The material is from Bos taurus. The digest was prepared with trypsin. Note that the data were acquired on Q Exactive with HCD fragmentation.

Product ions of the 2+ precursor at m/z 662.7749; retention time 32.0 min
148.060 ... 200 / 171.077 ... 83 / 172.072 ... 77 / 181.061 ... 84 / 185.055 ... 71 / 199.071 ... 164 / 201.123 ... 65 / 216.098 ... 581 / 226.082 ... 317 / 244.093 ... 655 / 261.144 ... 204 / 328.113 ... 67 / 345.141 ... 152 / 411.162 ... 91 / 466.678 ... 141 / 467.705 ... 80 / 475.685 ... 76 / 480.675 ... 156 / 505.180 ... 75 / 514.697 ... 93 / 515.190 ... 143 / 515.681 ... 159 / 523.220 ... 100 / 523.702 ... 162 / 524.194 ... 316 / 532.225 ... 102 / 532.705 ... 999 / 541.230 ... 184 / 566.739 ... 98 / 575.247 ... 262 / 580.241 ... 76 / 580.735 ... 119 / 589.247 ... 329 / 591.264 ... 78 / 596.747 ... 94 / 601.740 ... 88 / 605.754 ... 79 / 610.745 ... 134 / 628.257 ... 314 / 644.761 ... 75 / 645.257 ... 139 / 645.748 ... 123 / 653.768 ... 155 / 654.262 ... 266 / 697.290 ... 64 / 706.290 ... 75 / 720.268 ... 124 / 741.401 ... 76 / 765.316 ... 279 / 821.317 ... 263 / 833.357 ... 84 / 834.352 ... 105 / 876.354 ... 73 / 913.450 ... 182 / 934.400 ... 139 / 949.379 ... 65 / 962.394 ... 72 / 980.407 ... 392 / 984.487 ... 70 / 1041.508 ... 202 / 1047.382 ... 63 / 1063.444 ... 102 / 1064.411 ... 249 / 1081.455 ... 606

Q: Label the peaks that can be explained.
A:
- 148.060: y1
- 216.098: a2
- 226.082: b2-H2O
- 244.093: b2
- 261.144: y2
- 328.113: b3-NH3
- 345.141: b3
- 466.678: b8-NH3²⁺
- 505.180: internal-HHDD
- 523.702: b9-H2O²⁺
- 524.194: b9-NH3²⁺
- 532.225: y9-H2O²⁺
- 532.705: b9²⁺
- 541.230: y9²⁺
- 580.241: b10-H2O²⁺
- 580.735: b10-NH3²⁺
- 589.247: b10²⁺
- 596.747: y10-H2O²⁺
- 605.754: y10²⁺
- 628.257: y5
- 653.768: parent-H2O²⁺
- 654.262: parent-NH3²⁺
- 697.290: b6
- 765.316: y6
- 834.352: b7
- 876.354: y7-NH3
- 949.379: b8
- 962.394: y8-H2O
- 980.407: y8
- 1047.382: b9-NH3
- 1063.444: y9-H2O
- 1064.411: b9
- 1081.455: y9

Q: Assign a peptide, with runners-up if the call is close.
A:
* NETSQHHDDLE | 0.99